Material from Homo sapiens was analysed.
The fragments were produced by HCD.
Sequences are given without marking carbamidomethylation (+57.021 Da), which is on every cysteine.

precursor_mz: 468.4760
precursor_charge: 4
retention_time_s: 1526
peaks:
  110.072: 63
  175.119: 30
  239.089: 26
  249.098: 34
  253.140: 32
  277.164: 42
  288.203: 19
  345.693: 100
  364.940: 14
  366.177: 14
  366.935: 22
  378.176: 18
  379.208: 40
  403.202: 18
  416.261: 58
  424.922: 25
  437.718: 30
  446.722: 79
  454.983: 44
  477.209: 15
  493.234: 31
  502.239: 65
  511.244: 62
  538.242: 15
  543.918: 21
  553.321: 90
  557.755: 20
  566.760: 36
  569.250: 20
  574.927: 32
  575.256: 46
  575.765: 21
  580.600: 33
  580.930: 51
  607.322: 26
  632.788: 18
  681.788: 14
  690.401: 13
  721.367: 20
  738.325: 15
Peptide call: LQHLDNEESDHHQLR
Match confidence: very high
Not ruled out: n/a
Modifications: none
Explained intensity: 63%
Cleavages seen: 11 of 14
Protein match: Asialoglycoprotein receptor 1 (ASGR1, P07306)
Position in protein: 8-22
Organism: Homo sapiens
Measured neutral mass: 1869.875 Da
Labelled peaks: y1 175.119, y2 288.203, y3 416.261, y4 553.321, y4^2 277.164, y5^2 345.693, y7^2 446.722, y8^2 511.244, y9^2 575.765, y10^2 632.788, y13^3 543.918, b3 379.208, b5 607.322, b6 721.367, y7-H2O^2 437.718, y8-H2O^2 502.239, y9-H2O^2 566.760, y11-NH3^2 681.788, y12-NH3^2 738.325, internal-HLD 366.177, immonium H 110.072